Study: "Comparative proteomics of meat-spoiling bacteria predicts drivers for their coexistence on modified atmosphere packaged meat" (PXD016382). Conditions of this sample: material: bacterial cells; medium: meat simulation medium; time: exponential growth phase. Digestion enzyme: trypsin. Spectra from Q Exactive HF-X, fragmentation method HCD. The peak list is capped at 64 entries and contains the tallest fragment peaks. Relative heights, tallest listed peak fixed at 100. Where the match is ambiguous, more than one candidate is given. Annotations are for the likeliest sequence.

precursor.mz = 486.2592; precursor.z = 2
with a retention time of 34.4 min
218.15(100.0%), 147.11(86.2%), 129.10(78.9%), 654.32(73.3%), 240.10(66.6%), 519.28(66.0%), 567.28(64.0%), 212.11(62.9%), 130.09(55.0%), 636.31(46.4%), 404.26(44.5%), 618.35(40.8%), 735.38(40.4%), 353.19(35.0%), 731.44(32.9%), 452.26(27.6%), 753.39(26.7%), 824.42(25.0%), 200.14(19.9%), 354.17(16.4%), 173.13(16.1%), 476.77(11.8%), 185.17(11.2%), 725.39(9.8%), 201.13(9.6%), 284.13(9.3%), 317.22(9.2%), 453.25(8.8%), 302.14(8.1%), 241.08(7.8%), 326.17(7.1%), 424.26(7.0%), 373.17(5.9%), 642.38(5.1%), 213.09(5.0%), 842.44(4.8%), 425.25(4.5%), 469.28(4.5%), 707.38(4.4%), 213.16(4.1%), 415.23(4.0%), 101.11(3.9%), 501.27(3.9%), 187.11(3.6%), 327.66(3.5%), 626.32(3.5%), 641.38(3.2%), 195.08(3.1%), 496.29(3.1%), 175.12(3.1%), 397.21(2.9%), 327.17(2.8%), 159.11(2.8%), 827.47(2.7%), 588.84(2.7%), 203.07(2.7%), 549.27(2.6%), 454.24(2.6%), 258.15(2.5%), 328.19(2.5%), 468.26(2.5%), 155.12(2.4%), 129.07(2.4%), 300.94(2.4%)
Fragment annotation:
147.11: y1 +K
218.15: y2 +A
317.22: y3 +V
404.26: y4 +S
519.28: y5 +D
618.35: y6 +V
731.44: y7 +L
354.17: b3 +[Gln->pyro-Glu]-QEL
129.10: y1-18
130.09: y1-17
200.14: y2-18
201.13: y2-17
501.27: y5-18
213.09: a2
326.17: a3
258.15: int. SVA
284.13: int. VDS-18
302.14: int. VDS
328.19: int. LVD
415.23: int. LVDS
101.11: K immonium
Putative peptide: [Gln->pyro-Glu]-QELVDSVAK
Confidence: 90%
Chemical formula: C42H70N10O16 | Calculated monoisotopic mass: 970.4971 Da | Matched intensity: 49% | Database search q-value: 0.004 | Order not shown by the fragments: Q1-E2